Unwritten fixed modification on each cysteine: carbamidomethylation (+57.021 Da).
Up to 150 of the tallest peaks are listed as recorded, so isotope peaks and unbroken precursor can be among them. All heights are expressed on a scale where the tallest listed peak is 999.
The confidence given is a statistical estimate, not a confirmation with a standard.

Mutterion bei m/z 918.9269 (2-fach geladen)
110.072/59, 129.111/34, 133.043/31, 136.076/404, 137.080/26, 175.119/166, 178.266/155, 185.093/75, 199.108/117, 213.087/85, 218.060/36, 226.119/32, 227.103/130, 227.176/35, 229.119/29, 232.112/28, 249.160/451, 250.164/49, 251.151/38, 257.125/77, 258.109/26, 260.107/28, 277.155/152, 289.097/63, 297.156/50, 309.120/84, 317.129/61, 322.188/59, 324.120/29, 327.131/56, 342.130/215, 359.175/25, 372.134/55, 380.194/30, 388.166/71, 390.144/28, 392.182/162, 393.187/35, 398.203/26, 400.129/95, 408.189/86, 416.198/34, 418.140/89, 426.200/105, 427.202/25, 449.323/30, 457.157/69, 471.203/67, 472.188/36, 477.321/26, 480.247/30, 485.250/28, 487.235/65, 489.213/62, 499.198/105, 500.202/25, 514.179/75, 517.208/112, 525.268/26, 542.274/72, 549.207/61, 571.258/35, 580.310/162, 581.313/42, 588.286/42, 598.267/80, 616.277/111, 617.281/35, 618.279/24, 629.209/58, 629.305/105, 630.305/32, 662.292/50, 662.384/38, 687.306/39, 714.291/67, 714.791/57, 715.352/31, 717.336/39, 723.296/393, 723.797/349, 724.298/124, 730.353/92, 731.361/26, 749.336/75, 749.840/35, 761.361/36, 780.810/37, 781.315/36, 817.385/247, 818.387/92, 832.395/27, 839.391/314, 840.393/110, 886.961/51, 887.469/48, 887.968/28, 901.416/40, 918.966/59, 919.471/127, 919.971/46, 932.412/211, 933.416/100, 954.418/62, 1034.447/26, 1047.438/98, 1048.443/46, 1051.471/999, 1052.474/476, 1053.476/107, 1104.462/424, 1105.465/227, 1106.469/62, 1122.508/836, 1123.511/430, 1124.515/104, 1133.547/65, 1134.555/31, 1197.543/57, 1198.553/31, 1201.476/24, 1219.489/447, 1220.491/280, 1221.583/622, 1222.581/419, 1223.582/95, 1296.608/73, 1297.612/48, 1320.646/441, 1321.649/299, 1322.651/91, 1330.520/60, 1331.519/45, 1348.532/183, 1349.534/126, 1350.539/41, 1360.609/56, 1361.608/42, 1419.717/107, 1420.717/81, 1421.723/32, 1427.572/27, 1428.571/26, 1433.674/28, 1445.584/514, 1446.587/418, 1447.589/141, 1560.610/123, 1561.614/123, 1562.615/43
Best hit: EAGCVVVAPDGSDYLER - 0.99
Chemical formula: C77H121N21O29S; Mass error: +1.8 ppm; Backbone bonds with an ion: 10 of 16; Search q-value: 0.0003; Source protein: Probable sarcosine oxidase protein (RHE_CH02857, Q2K6B1); Residues: 92-108; Taxon: Rhizobium etli
Fragment matches: 1051.471 y9+ | 1122.508 y10+ | 1221.583 y11+ | 1052.474 y9+ iso1 | 1320.646 y12+ | 1123.511 y10+ iso1 | 1222.581 y11+ iso1 | 136.076 imm(Y) | 839.391 y7+ | 1321.649 y12+ iso1 | 175.119 y1+ | 392.182 int DYL | 580.310 y4+ | 517.208 b5+ | 616.277 b6+ | 840.393 y7+ iso1 | 1053.476 y9+ iso2 | 1419.717 y13+ | 499.198 b5-H2O+ | 1124.515 y10+ iso2 | 400.129 b4-H2O+ | 1223.582 y11+ iso2 | 1322.651 y12+ iso2 | 418.140 b4+ | 1420.717 y13+ iso1 | 598.267 b6-H2O+ | 388.166 int AGCV | 289.097 int AGC | 489.213 a5+ | 954.418 y8+ | 317.129 int GCV | 581.313 y4+ iso1 | 588.286 a6+ | 393.187 int DYL iso1 | 617.281 b6+ iso1 | 416.198 int GCVV | 1421.723 y13+ iso2 | 133.043 imm(C(cam)) | 715.352 b7+ | 390.144 a4+ | 258.109 b3+ | 1034.447 y9-NH3+ | 137.080 imm(Y) iso1 | 500.202 b5-H2O+ iso1 | 359.175 int CVV | 618.279 b6+ iso2

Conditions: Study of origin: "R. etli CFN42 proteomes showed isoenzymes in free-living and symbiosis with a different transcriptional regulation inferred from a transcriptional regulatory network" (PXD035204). Source organism: Rhizobium etli CFN 42. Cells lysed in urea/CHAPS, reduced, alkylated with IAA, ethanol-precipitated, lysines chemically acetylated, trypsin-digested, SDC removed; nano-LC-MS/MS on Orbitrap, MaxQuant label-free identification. The sample: strain: CFN42; material: free-living cells; setting: free-living culture; time: 6 h growth; medium: minimal medium with ammonium chloride and succinate. The peptides result from digestion with trypsin. Instrument: LTQ; fragmentation: HCD.